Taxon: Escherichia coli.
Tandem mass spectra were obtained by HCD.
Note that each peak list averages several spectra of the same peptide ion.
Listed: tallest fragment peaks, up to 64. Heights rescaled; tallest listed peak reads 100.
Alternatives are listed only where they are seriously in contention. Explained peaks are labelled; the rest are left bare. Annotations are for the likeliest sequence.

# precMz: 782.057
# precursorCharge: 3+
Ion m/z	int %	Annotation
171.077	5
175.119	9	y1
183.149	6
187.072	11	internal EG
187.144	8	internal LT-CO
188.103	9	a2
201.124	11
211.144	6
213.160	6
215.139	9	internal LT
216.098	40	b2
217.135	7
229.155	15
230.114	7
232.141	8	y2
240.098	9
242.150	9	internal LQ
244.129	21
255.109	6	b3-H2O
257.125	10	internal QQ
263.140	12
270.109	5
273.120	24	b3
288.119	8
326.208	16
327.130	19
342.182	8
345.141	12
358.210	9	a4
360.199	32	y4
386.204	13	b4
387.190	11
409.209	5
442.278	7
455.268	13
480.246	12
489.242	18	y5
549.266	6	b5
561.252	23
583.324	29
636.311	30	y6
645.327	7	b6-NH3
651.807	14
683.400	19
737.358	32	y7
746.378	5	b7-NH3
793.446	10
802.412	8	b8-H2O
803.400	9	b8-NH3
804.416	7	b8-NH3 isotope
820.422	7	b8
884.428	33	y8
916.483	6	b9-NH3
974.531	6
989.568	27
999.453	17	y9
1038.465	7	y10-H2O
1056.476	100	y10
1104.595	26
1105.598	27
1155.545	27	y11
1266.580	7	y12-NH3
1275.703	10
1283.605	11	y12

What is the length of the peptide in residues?
The peptide has 22 residues.

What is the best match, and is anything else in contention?
NTGIYLTGLQQVGDFTFEGAGR [high, 99%]